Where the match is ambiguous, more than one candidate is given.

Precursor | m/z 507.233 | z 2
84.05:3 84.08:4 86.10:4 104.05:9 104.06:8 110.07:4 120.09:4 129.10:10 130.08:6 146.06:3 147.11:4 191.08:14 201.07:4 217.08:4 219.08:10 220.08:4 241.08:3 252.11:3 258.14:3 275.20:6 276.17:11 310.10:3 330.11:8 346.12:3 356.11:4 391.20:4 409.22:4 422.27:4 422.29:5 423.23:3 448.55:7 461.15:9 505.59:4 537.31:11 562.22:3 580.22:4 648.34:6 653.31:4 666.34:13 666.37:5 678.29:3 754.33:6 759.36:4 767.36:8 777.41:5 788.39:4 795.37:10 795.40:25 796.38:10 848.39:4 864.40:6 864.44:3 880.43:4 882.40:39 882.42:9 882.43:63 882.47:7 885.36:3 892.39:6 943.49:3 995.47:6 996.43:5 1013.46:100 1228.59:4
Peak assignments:
147.11	y(1) +K
275.20	y(2) +K
422.27	y(3) +F
537.31	y(4) +D
666.34	y(5) +E
795.40	y(6) +E
882.42	y(7) +S
219.08	b(2) +MS
130.08	y(1)-17
648.34	y(5)-18
864.40	y(7)-18
201.07	b(2)-18
330.11	b(3)-18
191.08	a(2)
1013.46	parent
346.12	SEE internal
461.15	SEED internal
104.05	immonium M
Proposed peptide: MSEEDFKK
Reliability: 99%
PTMs: none | Elemental formula: C43H68N10O16S | Calculated mass: 1012.4535 Da | Share of listed intensity explained: 44% | Backbone bonds with an ion: 7 of 7 | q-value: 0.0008 | Measured neutral mass: 1012.451 Da | Order taken from the database: none

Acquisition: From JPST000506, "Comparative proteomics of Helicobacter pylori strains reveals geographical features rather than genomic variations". Conditions of this sample: organism: Helicobacter pylori. Proteins were cut into peptides with trypsin.